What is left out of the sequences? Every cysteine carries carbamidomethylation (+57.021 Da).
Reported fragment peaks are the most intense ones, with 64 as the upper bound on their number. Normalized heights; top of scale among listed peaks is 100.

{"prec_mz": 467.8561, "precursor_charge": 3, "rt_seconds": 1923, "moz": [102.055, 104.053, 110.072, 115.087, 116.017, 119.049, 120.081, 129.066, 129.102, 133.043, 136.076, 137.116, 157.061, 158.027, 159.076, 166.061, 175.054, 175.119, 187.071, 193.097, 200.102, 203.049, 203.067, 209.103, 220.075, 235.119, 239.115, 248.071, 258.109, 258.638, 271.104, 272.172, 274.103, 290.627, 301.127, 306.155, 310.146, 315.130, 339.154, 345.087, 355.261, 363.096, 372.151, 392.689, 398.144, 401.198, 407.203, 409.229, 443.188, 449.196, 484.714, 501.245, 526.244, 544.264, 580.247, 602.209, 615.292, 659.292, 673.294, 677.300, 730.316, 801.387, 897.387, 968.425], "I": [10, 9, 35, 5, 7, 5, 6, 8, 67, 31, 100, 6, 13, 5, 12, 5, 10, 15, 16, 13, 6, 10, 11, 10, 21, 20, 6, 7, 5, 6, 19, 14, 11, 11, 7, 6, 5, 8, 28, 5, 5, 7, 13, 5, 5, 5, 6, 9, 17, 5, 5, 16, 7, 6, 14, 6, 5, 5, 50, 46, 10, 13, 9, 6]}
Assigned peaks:
271.104 y2
372.151 y3
443.188 y4
580.247 y5
290.627 y5++
677.300 y6
339.154 y6++
897.387 y8
449.196 y8++
968.425 y9
484.714 y9++
248.071 b2
363.096 b3
659.292 y6-H2O
345.087 b3-H2O
133.043 a1
220.075 a2
129.066 int(AG)
159.076 int(DA-CO)
187.071 int(DA)
200.102 int(AAG)
203.067 int(SD)
209.103 int(HA)
235.119 int(PH)
239.115 int(TH)
258.109 int(DAA)
274.103 int(SDA)
306.155 int(PHA)
315.130 int(DAAG)
407.203 int(PHAT)
544.264 int(PHATH)
110.072 Imm-H
136.076 Imm-Y
Peptide call: CSDAAGYPHATHD
Chance of being right: 0.99
PTMs: only the fixed ones
Molecular formula: C57H80N18O22S
Mass error: +3.5 ppm
Matched intensity: 59%
Backbone bonds with an ion: 9 of 12
Precursor neutral mass: 1400.546 Da
Residues the ladder does not order: C1-S2, G6-Y7, H12-D13

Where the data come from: Taxonomy: Homo sapiens. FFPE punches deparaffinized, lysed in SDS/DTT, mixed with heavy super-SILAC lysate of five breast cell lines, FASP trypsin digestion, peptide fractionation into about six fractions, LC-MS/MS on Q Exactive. Sample details: material: breast tumour tissue (FFPE) spiked with super-SILAC mix. MS/MS fragmentation: HCD.